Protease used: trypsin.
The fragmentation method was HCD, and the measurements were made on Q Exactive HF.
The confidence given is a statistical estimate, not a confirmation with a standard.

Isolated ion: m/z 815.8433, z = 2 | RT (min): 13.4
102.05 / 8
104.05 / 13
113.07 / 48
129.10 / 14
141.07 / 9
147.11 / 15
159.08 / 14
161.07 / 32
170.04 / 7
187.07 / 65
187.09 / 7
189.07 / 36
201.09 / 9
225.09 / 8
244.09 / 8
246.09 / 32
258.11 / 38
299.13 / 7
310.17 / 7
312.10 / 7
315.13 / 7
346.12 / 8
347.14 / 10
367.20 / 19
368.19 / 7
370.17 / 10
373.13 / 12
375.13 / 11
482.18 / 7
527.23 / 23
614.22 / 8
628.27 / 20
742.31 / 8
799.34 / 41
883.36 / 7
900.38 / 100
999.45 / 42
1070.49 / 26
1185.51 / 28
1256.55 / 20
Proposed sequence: GMGEADAVTGNTC(+57.02)GYK
Est. probability: 99%
Runners-up: none
Calculated monoisotopic mass: 1629.6763 Da; Error: -2.6 ppm; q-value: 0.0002; Precursor neutral mass: 1629.672 Da; Order taken from the database: G1-M2
Peak labels: y1 (147.11); y2 (310.17); y3 (367.20); y4 (527.23); y5 (628.27); y6 (742.31); y7 (799.34); y8 (900.38); y9 (999.45); y10 (1070.49); y11 (1185.51); y12 (1256.55); b2 (189.07); b3 (246.09); b4 (375.13); y1-H2O (129.10); y8-NH3 (883.36); b7-H2O (614.22); a2 (161.07); a4 (347.14); TG-H2O internal (141.07); TG internal (159.08); GE internal (187.07); EA internal (201.09); GEA internal (258.11); GEAD internal (373.13); E immonium (102.05); M immonium (104.05)